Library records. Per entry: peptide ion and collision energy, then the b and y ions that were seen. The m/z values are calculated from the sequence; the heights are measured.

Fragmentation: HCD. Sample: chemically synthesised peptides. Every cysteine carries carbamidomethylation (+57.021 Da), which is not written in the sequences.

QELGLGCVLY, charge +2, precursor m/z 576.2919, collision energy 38
182.081 100 y1
258.108 19 b2
295.165 26 y2
371.193 9 b3
428.214 17 b4
541.298 27 b5
598.320 16 b6
758.350 27 b7

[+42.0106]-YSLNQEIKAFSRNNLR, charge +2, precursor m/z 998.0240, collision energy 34
175.119 100 y1
288.203 20 y2
293.113 80 b2
402.246 14 y3
406.197 32 b3
489.267 3 y8^2
516.289 28 y4
520.240 19 b4
553.315 15 y9^2
609.857 66 y10^2
648.299 29 b5
672.390 6 y5
674.378 10 y11^2
738.408 18 y12^2
759.422 6 y6
777.341 24 b6
795.429 14 y13^2
851.971 13 y14^2
854.426 3 b14^2
895.487 17 y15^2
906.490 9 y7
977.528 39 y8
1105.623 9 y9
1218.707 5 y10
1236.626 4 b10
1347.749 3 y11
1707.845 5 b14
1820.929 3 b15

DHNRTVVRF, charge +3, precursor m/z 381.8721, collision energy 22
166.086 1 y1
253.093 30 b2
262.122 8 b4^2
312.646 7 b5^2
389.240 5 y6^2
421.256 14 y3
446.262 100 y7^2
514.791 5 y8^2
520.324 6 y4
621.372 7 y5

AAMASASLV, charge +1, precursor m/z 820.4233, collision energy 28
231.170 16 y2
274.122 100 b3
318.202 18 y3
345.159 84 b4
389.239 10 y4
432.191 90 b5
476.271 18 y5
503.228 69 b6
547.309 8 y6
590.260 78 b7
703.344 27 b8

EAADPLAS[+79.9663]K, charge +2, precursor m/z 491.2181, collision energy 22
147.113 7 y1
201.087 10 b2
272.124 2 b3
298.146 8 y5^2
314.111 10 y2
355.660 3 y6^2
385.148 11 y3
387.151 4 b4
391.178 6 y7^2
426.697 2 y8^2
498.232 5 y4
595.285 100 y5
668.325 1 b7
710.312 18 y6
781.349 21 y7
852.386 2 y8

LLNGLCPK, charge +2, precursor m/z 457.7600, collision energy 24
227.175 26 b2
244.166 6 y2
341.218 3 b3
344.676 2 y6^2
401.218 3 y7^2
404.196 6 y3
517.280 2 y4
574.302 16 y5
688.345 100 y6
801.429 13 y7

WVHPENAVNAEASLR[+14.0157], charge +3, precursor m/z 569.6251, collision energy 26
189.135 5 y1
286.155 2 b2
302.219 2 y2
330.687 3 y6^2
382.180 7 b6^2
387.709 8 y7^2
389.251 20 y3
417.698 32 b7^2
423.214 9 b3
460.288 65 y4
467.233 12 b8^2
524.254 20 b9^2
559.773 16 b10^2
589.330 53 y5
624.294 3 b11^2
642.831 1 y12^2
649.309 3 b5
660.367 43 y6
763.352 14 b6
774.410 100 y7
834.389 98 b7
873.479 2 y8
933.458 34 b8
1047.501 11 b9
1118.538 4 b10

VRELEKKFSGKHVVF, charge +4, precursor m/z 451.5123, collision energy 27
166.086 67 y1
256.177 1 b2
265.155 7 y2
385.219 4 b3
387.219 2 y7^2
392.901 3 y10^3
442.272 14 b7^2
480.609 14 b12^3
498.303 5 b4
513.632 80 b13^3
515.806 7 b8^2
546.654 100 b14^3
559.322 2 b9^2
627.346 14 b5
651.880 7 b11^2
720.410 2 b12^2
755.441 11 b6
769.944 6 b13^2

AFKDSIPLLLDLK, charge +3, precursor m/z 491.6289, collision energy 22
219.113 1 b2
260.197 14 y2
301.200 3 y5^2
331.679 3 b6^2
375.224 3 y3
380.205 14 b7^2
406.268 100 y7^2
436.747 2 b8^2
462.235 2 b4
488.308 12 y4
493.289 2 b9^2
549.267 10 b5
601.392 26 y5
627.887 3 y11^2
662.351 40 b6
714.476 11 y6
811.529 37 y7
872.488 7 b8